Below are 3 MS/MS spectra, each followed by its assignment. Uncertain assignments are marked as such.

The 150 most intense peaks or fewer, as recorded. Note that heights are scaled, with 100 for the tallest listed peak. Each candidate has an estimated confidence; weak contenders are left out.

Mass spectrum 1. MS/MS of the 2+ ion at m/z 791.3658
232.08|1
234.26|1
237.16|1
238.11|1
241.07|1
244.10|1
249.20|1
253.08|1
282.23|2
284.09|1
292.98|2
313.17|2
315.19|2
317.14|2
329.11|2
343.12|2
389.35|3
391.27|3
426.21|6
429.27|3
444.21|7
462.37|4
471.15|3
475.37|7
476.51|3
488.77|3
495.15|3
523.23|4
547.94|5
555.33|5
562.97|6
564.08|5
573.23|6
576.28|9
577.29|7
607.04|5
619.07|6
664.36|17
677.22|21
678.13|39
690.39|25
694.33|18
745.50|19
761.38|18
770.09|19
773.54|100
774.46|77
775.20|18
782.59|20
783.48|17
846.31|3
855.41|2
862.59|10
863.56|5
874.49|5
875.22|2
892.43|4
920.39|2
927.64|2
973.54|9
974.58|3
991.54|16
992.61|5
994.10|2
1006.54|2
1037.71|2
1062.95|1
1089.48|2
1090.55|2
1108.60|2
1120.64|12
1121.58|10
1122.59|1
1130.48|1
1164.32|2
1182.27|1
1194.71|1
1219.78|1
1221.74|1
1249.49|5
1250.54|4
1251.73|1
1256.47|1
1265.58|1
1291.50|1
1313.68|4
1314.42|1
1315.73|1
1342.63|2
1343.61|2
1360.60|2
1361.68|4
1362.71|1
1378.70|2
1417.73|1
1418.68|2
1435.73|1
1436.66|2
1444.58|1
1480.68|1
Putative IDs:
1) SGSTEET[Formyl]TANTGTIGK (85%)
2) SGSTEETT[Formyl]ANTGTIGK (5%)
Elemental formula: C62H104N18O30; Precursor error: +0.3 ppm; Taxon: Saccharomyces cerevisiae
Labelled peaks (first sequence):
y5 475.37
y6 +T 576.28
y7 +N 690.39
y8 +A 761.38
y9 +T 862.59
y10 +T[Formyl] 991.54
y11 +E 1120.64
y12 +E 1249.49
b5 462.37
b9 892.43
b10 +N 1006.54
b12 +TG 1164.32
y10-H2O 973.54
b5-H2O 444.21
b6-H2O 573.23
b9-H2O 874.49
b11-NH3 1090.55
b14-H2O 1360.60
b14-NH3 1361.68
b15-NH3 1418.68
p-H2O++ 782.59
y5 M+1 476.51
y9 M+1 863.56
y10 M+1 992.61
y11 M+1 1121.58
y12 M+1 1250.54
b14-NH3 M+1 1362.71

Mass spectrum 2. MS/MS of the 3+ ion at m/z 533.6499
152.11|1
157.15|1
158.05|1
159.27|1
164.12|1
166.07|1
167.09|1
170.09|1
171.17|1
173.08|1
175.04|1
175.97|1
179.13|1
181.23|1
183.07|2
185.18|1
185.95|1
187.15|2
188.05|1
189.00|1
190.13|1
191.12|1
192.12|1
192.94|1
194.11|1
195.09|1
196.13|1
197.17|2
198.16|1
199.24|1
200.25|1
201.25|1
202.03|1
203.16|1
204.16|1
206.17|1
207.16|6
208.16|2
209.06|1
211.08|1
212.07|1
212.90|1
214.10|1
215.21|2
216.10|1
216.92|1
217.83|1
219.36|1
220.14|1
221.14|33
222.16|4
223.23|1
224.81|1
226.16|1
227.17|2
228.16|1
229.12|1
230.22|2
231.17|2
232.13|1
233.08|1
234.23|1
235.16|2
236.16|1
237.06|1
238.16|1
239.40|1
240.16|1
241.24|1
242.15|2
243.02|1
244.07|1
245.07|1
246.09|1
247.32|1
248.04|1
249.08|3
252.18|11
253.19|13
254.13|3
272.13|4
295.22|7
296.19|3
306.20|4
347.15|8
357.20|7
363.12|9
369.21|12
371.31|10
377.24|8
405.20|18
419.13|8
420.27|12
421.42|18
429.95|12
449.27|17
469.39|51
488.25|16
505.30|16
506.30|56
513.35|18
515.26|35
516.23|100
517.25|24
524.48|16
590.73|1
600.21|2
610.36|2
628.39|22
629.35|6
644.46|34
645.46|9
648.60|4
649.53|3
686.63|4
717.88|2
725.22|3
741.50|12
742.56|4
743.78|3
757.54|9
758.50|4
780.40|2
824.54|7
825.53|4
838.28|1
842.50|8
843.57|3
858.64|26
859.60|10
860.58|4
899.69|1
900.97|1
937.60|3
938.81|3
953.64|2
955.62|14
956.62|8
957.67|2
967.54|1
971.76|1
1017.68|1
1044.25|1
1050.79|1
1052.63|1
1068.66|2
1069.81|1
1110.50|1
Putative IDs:
1) [Carbamidomethyl]-LDTQLITLLPSSLK (60%)
2) LD[Carbamidomethyl]TQLITLLPSSLK (10%)
3) something else (30%)
Labelled peaks (first sequence):
y3 +SLK 347.15
y6 +LPS 644.46
y7 +L 757.54
y8 +T 858.64
y8++ 429.95
b4 515.26
b5 +L 628.39
b6 +I 741.50
b7 +T 842.50
b8 +L 955.62
y5-H2O 513.35
y12-H2O++ 648.60
b3-H2O 369.21
b7-H2O 824.54
b8-H2O 937.60
b8-H2O++ 469.39
b5 M+1 629.35
y6 M+1 645.46
b6 M+1 742.56
y7 M+1 758.50
b7 M+1 843.57
y8 M+1 859.60
b8 M+1 956.62

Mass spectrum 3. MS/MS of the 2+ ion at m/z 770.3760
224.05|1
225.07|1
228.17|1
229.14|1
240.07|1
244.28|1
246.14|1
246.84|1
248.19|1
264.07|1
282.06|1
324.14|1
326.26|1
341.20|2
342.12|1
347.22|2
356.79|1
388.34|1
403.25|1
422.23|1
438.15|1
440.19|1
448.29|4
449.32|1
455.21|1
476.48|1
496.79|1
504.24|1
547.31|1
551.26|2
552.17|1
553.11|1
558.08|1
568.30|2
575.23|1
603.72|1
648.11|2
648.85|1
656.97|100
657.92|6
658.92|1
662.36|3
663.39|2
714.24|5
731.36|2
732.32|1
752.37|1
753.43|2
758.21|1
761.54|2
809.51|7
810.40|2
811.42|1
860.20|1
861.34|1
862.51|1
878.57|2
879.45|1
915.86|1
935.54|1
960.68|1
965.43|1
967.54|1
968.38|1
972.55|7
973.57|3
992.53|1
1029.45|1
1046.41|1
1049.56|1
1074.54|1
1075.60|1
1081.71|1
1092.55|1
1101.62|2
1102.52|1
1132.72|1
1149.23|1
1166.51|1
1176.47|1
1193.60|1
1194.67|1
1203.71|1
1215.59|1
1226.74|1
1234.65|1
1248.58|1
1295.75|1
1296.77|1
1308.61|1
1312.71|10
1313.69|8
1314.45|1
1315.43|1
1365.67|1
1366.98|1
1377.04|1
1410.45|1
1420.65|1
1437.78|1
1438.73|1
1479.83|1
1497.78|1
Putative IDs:
1) LNPNEYFS[Formyl]VTTAR (90%)
Elemental formula: C68H102N18O23; Precursor error: +0.6 ppm; Taxon: Saccharomyces cerevisiae
Labelled peaks:
y4 448.29
y6 +S[Formyl]V 662.36
y7 +F 809.51
y8 +Y 972.55
y9 +E 1101.62
y11 +PN 1312.71
y11++ 656.97
b5 568.30
b5-NH3 551.26
y4 M+1 449.32
b5-NH3 M+1 552.17
y6 M+1 663.39
y7 M+1 810.40
y8 M+1 973.57
y9 M+1 1102.52
y11 M+1 1313.69

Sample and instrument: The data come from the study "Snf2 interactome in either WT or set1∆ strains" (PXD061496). Sample source (organism): Saccharomyces cerevisiae. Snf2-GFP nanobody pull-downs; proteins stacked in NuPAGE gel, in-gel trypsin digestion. Enzyme: trypsin. Acquisition instrument: Orbitrap Fusion. Fragment masses are of low resolution, good to about 0.5 m/z.